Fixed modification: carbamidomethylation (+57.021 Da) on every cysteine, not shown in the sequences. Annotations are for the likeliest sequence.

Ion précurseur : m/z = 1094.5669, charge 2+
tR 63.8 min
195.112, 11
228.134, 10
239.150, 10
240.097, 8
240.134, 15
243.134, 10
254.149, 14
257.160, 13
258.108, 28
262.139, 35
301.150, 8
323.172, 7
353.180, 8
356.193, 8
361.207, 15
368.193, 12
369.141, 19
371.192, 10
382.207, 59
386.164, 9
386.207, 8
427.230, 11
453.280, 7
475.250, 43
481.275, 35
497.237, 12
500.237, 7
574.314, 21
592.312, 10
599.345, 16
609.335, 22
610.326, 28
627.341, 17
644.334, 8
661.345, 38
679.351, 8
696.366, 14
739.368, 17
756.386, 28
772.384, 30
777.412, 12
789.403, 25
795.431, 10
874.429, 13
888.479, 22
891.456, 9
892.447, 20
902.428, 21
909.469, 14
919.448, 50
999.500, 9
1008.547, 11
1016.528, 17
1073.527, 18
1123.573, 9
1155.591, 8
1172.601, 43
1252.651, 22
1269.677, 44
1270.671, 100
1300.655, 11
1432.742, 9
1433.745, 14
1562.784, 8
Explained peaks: 262.139 [y2+ +DK], 361.207 [y3+ +V], 475.250 [y4+ +N], 574.314 [y5+ +V], 661.345 [y6+ +S], 789.403 [y7+ +Q], 888.479 [y8+ +V], 1016.528 [y9+ +Q], 1269.677 [y12+ +PGV], 1432.742 [y13+ +Y], 257.160 [b2+ +KQ], 386.207 [b3+ +E], 627.341 [b5+ +QL], 756.386 [b6+ +E], 919.448 [b7+ +Y], 1073.527 [b9+ +PG], 1172.601 [b10+ +V], 1300.655 [b11+ +Q], 644.334 [y6-NH3+], 772.384 [y7-NH3+], 999.500 [y9-NH3+], 1252.651 [y12-NH3+], 239.150 [b2-H2O+], 240.134 [b2-NH3+], 368.193 [b3-H2O+], 497.237 [b4-NH3+], 609.335 [b5-H2O+], 610.326 [b5-NH3+], 739.368 [b6-NH3+], 902.428 [b7-NH3+], 891.456 [a7+], 228.134 [internal VQ], 240.097 [internal QE-H2O], 243.134 [internal LE], 254.149 [internal PGV], 258.108 [internal QE], 301.150 [internal SVN], 353.180 [internal EQL-H2O], 356.193 [internal QVQ], 371.192 [internal EQL], 382.207 [internal PGVQ], 386.164 [internal QEQ], 481.275 [internal PGVQV], 500.237 [internal EQLE], 1433.745 [y13+ iso1]
Possible peptides:
1. KQEQLEYPGVQVQSVNVDK (prob. 0.99)
Calculated mass: 2187.1172 Da; Error: +1.0 ppm; Share of listed intensity explained: 74%; Bonds covered: 14 of 18; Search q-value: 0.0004; Neutral mass: 2187.119 Da

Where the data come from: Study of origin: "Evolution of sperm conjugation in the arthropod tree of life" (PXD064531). Sample details: organism: Cuerna striata; material: spermatostyles (pooled from several males); extract: SDS-PAGE gel slice, in-gel tryptic digest; fraction: gel slice 2. The enzyme used for digestion was trypsin. Mass spectrometer used: Orbitrap Fusion Lumos.